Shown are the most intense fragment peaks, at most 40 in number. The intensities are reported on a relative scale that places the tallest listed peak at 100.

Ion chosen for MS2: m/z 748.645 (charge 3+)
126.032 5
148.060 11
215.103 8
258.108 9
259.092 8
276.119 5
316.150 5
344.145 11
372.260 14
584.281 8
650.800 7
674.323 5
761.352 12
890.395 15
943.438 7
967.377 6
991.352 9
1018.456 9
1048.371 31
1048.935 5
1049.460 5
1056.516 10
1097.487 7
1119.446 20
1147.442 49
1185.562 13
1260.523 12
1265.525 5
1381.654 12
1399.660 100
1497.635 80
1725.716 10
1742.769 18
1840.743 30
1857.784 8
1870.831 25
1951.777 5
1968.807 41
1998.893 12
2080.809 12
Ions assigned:
y1 148.06
y2 276.12
y10 1097.49
b8 991.35
b9 1048.37
b10 1147.44
b11 1260.52
b16 1725.72
b17 1840.74
b18 1968.81
b19++ 1048.94
y2-H2O 258.11
y2-NH3 259.09
y9-NH3 967.38
b10-H3PO4 1049.46
b17-H3PO4 1742.77
b18-H3PO4 1870.83
b18-NH3 1951.78
b19-H3PO4 1998.89
a10 1119.45
Likeliest peptide: KHS[Phospho]ENEGEGVIAGHEADQQE (0.90)
Elemental formula: C87H135N28O40P; Calculated mass: 2242.9128 Da; Matched intensity: 48%; Source protein: Kinectin-like (A0A913YVC4); Protein's organism: Exaiptasia diaphana; Neutral mass: 2242.913 Da; Termini: one end was not made by the enzyme; Stretches of unproven order: K1-E8, A12-A16

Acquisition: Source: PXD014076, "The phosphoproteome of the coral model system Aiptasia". Taxon: Exaiptasia diaphana. Recorded for this sample: material: whole anemones; extract: TiO2 phosphopeptide enrichment after high pH fractionation. Cleavage enzyme: trypsin. Peaks come from MaxQuant's processed lists, in which most multiply charged fragments are given as 1+.